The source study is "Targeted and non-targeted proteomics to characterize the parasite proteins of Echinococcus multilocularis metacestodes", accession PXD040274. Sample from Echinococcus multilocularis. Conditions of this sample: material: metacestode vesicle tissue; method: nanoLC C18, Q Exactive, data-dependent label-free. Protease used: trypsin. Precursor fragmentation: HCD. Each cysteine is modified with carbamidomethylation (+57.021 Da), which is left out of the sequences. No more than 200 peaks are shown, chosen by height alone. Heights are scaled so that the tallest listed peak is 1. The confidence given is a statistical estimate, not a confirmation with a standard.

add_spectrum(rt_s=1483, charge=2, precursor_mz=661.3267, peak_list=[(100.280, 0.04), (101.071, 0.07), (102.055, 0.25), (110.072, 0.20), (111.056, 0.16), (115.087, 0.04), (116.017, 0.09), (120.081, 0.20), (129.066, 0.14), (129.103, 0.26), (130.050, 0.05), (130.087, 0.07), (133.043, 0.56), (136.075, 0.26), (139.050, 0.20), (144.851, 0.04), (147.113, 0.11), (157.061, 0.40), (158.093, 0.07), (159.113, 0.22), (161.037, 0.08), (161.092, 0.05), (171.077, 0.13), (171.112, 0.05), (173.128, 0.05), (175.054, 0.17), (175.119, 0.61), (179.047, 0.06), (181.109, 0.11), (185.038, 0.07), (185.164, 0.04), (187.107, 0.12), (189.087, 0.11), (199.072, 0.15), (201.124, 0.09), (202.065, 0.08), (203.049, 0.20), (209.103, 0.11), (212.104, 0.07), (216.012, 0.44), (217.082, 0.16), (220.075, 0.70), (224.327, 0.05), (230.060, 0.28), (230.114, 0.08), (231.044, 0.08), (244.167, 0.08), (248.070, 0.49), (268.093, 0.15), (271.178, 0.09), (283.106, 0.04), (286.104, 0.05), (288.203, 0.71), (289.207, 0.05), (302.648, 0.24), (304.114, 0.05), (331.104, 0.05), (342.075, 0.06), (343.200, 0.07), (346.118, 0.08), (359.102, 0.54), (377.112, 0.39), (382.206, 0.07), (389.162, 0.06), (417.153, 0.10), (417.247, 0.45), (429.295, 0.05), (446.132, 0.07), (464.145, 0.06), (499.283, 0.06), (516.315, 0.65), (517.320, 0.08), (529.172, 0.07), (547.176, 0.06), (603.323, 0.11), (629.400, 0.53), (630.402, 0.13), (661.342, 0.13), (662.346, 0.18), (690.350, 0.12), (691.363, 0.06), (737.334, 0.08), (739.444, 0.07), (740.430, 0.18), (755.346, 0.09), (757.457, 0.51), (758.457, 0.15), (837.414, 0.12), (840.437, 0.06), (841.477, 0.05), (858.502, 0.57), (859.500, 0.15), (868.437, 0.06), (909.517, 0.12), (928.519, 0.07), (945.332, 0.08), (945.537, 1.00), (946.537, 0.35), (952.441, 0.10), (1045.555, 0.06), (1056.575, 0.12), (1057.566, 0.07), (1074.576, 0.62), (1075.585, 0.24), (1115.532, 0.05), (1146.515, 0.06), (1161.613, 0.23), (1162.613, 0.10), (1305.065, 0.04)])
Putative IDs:
  CSESTQIVELR (high)
Molecular formula: C53H92N16O21S
Calculated monoisotopic mass: 1320.6344 Da
Source protein: Dendritic cell protein (EmuJ_000914900, A0A068YAH5)
Residues: 22-32
Order not fixed by the main ion series: none
Annotation:
y_1: 175.12
y_2: 288.20
y_3: 417.25
y_4: 516.32
y_5: 629.40
y_6: 757.46
y_7: 858.50
y_8: 945.54
y_9: 1074.58
y_10: 1161.61
b_2: 248.07
b_3: 377.11
b_4: 464.15
y_1-NH3: 158.09
y_2-NH3: 271.18
y_4-NH3: 499.28
y_6-H2O: 739.44
y_6-NH3: 740.43
y_7-NH3: 841.48
y_9-H2O: 1056.58
b_2-H2O: 230.06
b_3-H2O: 359.10
b_4-H2O: 446.13
b_5-H2O: 547.18
a_1: 133.04
a_2: 220.08
int(ST-CO): 161.09
int(ST-H2O): 171.08
int(ST): 189.09
int(SE-H2O): 199.07
int(TQ-H2O): 212.10
int(SE): 217.08
int(TQ): 230.11
int(SES-H2O): 286.10
int(SES): 304.11
int(TQI): 343.20
immonium Q: 101.07
immonium E: 102.06
y_2 M+1: 289.21
y_4 M+1: 517.32
y_5 M+1: 630.40
y_6 M+1: 758.46
y_7 M+1: 859.50
y_8 M+1: 946.54
y_9 M+1: 1075.59
y_10 M+1: 1162.61